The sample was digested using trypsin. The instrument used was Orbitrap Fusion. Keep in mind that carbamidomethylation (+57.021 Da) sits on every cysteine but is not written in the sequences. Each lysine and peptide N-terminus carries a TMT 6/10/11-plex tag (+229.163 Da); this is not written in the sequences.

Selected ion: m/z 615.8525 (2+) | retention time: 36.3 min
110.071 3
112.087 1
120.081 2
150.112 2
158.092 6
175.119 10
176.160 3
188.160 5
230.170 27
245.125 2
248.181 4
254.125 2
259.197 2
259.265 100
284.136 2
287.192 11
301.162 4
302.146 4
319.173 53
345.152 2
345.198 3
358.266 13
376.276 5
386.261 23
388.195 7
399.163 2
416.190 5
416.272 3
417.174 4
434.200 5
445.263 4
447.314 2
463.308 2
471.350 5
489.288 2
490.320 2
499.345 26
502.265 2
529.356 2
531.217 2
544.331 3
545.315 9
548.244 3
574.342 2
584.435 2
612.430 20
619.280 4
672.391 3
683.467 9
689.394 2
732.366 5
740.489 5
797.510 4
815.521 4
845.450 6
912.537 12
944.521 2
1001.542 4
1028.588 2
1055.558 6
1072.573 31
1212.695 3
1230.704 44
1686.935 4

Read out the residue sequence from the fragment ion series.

At charge 2+, a precursor m/z of 615.8525 gives a neutral mass of 1229.690 Da.

Series: y; read from: C-terminus; start: water plus a proton (19.018):
y1 175.119: +156.101 = R
y3 319.173: +144.054 = a gap, perhaps G + S
y4 434.200: +115.027 = a mass that would fit D
y? 548.244: +114.044 = a mass that would fit N, or G + G
y? 619.280: +71.036 = A
y? 732.366: +113.086 = L/I
y? 845.450: +113.084 = L/I
y? 944.521: +99.071 = V
MH+ minus the last y ion: 286.18 = G with the terminal +229.16

b series (read from the N-terminus; start 1.007, a proton):
b1 287.192: +286.185 = G with the terminal +229.16
b2 386.261: +99.069 = V
b3 499.345: +113.084 = L/I
b4 612.430: +113.085 = L/I
b5 683.467: +71.037 = A
b6 740.489: +57.022 = G
b7 797.510: +57.021 = G
b8 912.537: +115.027 = a mass that would fit D
Whole peptide (MH+, less water) minus the last b ion: 300.15 = a gap, not read here

Partial sequence: GVLLAGG[gap 115.027][gap 144.054]R. L = Leu or Ile.

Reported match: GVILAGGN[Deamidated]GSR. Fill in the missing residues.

- N[Deamidated]: calculated 115.027, observed 115.027
- GS: calculated 144.053, observed 144.054
Whole peptide: calculated 1229.693 Da, measured 1229.690.

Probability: 99%
Ion assignments: 319.173 = y3 | 1230.704 = p | 230.170 = cleaved tag | 499.345 = b3 | 386.261 = b2 | 612.430 = b4 | 358.266 = a2 | 912.537 = b8 | 287.192 = b1 | 175.119 = y1 | 683.467 = b5 | 158.092 = y1-NH3 | 845.450 = y9 | 740.489 = b6 | 732.366 = y8 | 471.350 = a3 | 416.190 = y4-H2O | 434.200 = y4 | 797.510 = b7 | 302.146 = y3-NH3 | 301.162 = y3-H2O | 619.280 = y7 | 417.174 = y4-NH3 | 548.244 = y6 | 584.435 = a4 | 245.125 = y2-NH3 | 259.197 = a1 | 531.217 = y6-NH3 | 944.521 = y10 | 112.087 = immonium R-NH3